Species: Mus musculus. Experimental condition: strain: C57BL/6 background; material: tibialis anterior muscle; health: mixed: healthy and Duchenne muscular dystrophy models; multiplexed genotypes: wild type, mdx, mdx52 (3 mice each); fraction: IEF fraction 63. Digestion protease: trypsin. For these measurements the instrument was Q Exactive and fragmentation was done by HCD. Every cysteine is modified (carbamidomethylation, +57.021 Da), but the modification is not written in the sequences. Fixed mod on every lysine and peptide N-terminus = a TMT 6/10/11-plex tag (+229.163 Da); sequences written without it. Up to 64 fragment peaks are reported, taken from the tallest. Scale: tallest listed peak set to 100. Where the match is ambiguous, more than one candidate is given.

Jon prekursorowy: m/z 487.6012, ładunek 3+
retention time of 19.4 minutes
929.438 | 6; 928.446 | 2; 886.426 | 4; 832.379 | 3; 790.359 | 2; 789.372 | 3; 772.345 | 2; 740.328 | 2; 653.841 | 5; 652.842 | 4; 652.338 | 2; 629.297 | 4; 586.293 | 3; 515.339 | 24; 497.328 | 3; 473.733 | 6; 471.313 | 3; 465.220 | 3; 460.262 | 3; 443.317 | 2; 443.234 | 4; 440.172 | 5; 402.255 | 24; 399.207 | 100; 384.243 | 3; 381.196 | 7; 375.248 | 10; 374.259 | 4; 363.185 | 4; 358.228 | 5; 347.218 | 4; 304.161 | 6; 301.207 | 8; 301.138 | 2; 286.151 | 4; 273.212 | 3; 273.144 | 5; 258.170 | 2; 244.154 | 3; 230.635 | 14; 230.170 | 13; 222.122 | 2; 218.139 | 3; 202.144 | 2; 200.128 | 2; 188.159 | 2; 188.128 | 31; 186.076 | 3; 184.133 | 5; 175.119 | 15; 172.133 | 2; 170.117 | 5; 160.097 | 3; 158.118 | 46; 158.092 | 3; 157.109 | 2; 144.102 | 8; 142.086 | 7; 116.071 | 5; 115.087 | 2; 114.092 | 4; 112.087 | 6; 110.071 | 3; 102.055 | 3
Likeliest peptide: TALEQ[Deamidated]VERER (very likely)
Molecular formula: C58[13C]4H106N17[15N]O22
Calculated monoisotopic mass: 1459.7834 Da
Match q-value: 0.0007
From protein: Centrosome-associated protein CEP250 (Cep250, Q60952)
Protein's organism: Mus musculus
Fragment matches:
102.055,imm(E)
112.087,imm(R-NH3)
157.109,y1-H2O
158.092,y1-NH3
175.119,y1
222.122,y3-NH3 2+
230.170,whole tag
230.635,y3 2+
286.151,y2-H2O
304.161,y2
374.259,a2
384.243,b2-H2O
402.255,b2
443.234,y3-NH3
460.262,y3
465.220,y7-NH3 2+
473.733,y7 2+
497.328,b3-H2O
515.339,b3
928.446,y7-H2O
929.438,y7-NH3